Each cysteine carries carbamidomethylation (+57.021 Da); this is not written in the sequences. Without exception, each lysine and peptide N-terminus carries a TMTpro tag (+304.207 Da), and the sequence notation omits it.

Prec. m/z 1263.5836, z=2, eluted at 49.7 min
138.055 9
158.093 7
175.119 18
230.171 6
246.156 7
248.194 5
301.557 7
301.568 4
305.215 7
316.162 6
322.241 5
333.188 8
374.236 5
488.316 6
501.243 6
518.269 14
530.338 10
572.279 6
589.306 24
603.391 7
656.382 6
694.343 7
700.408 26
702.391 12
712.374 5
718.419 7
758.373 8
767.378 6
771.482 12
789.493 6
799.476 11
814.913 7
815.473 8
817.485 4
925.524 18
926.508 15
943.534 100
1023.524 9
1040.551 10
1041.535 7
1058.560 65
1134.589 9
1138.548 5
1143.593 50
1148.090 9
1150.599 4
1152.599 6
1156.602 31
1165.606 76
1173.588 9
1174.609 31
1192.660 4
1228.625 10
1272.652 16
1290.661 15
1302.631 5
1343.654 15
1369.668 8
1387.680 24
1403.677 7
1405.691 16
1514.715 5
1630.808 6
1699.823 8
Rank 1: S[+79.9663]RTS[+79.9663]VQTEDDQLIAGQSAR
Probability correct: 65%
Other candidates: S[+79.9663]RT[+79.9663]SVQTEDDQLIAGQSAR [15%]; S[+79.9663]RTSVQT[+79.9663]EDDQLIAGQSAR [15%]; SRT[+79.9663]S[+79.9663]VQTEDDQLIAGQSAR [5%]
The site of the modification is ambiguous.
Interpreted peaks under the best match: [(943.534, "y_9"), (1058.560, "y_10"), (589.306, "y_6"), (925.524, "y_9-H2O"), (175.119, "y_1"), (926.508, "y_9-NH3"), (518.269, "y_5"), (702.391, "y_7"), (530.338, "b_2-H3PO4"), (1040.551, "y_10-H2O"), (1173.588, "y_11"), (1699.823, "y_16-H3PO4"), (815.473, "y_8"), (333.188, "y_3"), (1403.677, "y_13"), (305.215, "intact tag"), (246.156, "y_2"), (158.093, "y_1-NH3"), (1041.535, "y_10-NH3"), (572.279, "y_6-NH3"), (316.162, "y_3-NH3"), (1630.808, "y_15"), (501.243, "y_5-NH3"), (1514.715, "y_14-NH3"), (1302.631, "y_12")]

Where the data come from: The sample material stems from Mus musculus. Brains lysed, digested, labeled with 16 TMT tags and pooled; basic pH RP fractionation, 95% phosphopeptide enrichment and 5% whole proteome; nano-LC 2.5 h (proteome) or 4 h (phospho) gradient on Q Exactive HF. The sample: material: brain. Proteins were digested with trypsin. Mass spectrometer: Q Exactive HF. Fragmentation method: HCD.